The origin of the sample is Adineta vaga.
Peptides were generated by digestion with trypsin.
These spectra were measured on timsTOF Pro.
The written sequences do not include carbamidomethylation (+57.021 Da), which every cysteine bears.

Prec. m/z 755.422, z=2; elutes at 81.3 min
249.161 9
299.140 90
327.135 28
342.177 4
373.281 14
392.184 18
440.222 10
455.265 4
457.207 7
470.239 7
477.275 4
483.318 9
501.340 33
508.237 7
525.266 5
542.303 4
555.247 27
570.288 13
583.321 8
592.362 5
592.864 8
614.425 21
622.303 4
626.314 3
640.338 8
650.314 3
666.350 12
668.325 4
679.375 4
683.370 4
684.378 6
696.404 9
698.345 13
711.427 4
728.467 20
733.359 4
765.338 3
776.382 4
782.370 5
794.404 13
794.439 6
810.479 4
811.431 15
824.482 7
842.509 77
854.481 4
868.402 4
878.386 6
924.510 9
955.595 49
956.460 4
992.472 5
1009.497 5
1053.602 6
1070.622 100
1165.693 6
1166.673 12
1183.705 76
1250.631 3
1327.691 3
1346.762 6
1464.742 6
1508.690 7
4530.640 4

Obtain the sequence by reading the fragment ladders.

Converting the precursor at m/z 755.422 (2+) to neutral mass gives 1508.829 Da.

y ions in order from the C-terminus, measured from water plus a proton (19.018):
y ion 373.281: +354.263 = a stretch that the mass alone does not identify
y ion 501.340: +128.059 = Q
y ion 614.425: +113.085 = L/I
y ion 728.467: +114.042 = N
y ion 842.509: +114.042 = N
y ion 955.595: +113.086 = L/I
y ion 1070.622: +115.027 = D
y ion 1183.705: +113.083 = L/I
y ion 1346.762: +163.057 = Y
Last y ion to MH+: 163.07 = Y

b ions, from the N-terminus, starting at a proton (1.007):
b2 327.135: +326.128 = maybe Y + Y
b3 440.222: +113.087 = L/I
b4 555.247: +115.025 = D
b5 668.325: +113.078 = L/I
b6 782.370: +114.045 = N
b8 1009.497: +227.127 = a gap (could be A + R, or L/I + N, or Q + V, in either order)
b10 1250.631: +241.134 = a gap (could be L/I + Q, in either order)
Step from the final b ion to the whole peptide (MH+ - H2O): 241.20 = a gap (could be K + L/I, in either order)

b 1250.631 plus y 373.281 differs from the neutral mass plus two protons by 113.07 = L/I

What the steps support is YYLDLNNLQL[241.20 Da]; they leave the rest open. Read L as L or I.

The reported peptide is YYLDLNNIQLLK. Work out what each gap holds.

LK accounts for the 241.20 gap (calc. 241.179).
Calculated mass 1508.824 Da; observed 1508.829 Da.

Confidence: firm, 99%
Fragment ions:
- y9, 1070.622
- a2, 299.140
- y7, 842.509
- y10, 1183.705
- y8, 955.595
- y4, 501.340
- b2, 327.135
- b4, 555.247
- y5, 614.425
- y6, 728.467
- int YLD, 392.184
- y3, 373.281
- y10-NH3, 1166.673
- b3, 440.222
- a5, 640.338
- int DLNN, 457.207
- int NNIQ, 470.239
- y9-NH3, 1053.602
- y11, 1346.762
- y10-H2O, 1165.693
- b6, 782.370
- b8, 1009.497
- y10²⁺, 592.362
- b8-NH3, 992.472
- int LNN, 342.177
- int LNNI, 455.265
- b5, 668.325
- b6-NH3, 765.338
- b10, 1250.631
- b5-H2O, 650.314